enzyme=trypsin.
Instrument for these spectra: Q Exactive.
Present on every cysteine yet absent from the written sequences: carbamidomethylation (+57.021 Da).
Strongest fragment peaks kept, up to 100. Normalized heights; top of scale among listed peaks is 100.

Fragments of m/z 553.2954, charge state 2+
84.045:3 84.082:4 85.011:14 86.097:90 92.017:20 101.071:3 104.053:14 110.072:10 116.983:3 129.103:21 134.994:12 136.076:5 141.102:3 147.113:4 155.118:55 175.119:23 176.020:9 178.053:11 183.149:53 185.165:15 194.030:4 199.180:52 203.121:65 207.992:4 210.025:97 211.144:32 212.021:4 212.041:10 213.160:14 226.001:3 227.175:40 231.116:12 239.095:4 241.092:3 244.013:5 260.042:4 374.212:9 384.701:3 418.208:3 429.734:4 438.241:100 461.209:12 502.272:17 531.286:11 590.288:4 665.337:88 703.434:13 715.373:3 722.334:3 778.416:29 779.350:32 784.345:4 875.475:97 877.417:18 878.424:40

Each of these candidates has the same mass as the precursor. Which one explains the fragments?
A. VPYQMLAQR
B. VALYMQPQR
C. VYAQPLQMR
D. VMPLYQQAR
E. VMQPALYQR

Option D: VMPLYQQAR. Compare the matched b and y ions: 2 for A, 1 for B, 1 for C, 8 for D and 5 for E.

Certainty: 99%
Annotated peaks: y7++ = 438.241, y7 = 875.475, imm. L/I = 86.097, y5 = 665.337, a2 = 203.121, internal-PL-CO = 183.149, internal-PL = 211.144, y6 = 778.416, y1 = 175.119, y4 = 502.272, imm. M = 104.053, b2 = 231.116, y3 = 374.212, imm. Y = 136.076, imm. Q-NH3 = 84.045, imm. Q = 101.071